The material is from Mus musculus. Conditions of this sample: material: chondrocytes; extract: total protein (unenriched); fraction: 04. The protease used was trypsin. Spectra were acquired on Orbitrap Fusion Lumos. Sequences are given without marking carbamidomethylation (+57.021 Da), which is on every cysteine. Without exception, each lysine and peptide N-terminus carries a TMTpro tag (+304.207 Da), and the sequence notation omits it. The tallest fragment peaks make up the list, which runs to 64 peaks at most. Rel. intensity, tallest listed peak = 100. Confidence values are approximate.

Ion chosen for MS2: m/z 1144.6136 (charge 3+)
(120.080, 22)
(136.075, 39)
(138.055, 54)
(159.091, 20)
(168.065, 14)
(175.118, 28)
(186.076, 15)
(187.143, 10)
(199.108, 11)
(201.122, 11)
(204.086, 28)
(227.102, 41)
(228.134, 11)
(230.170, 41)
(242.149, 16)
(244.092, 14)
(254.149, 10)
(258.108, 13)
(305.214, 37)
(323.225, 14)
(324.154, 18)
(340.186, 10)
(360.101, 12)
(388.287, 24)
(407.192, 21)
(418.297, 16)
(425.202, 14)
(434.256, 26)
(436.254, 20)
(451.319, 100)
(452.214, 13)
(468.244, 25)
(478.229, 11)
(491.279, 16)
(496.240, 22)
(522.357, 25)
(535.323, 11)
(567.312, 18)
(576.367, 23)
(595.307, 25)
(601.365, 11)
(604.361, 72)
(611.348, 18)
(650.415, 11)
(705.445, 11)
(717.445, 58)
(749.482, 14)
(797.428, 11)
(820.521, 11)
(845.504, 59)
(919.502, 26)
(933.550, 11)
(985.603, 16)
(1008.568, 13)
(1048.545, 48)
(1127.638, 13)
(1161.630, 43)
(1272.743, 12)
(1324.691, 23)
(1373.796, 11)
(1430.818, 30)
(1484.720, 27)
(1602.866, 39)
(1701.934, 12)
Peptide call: no peptide assigned
Precursor neutral mass: 3430.819 Da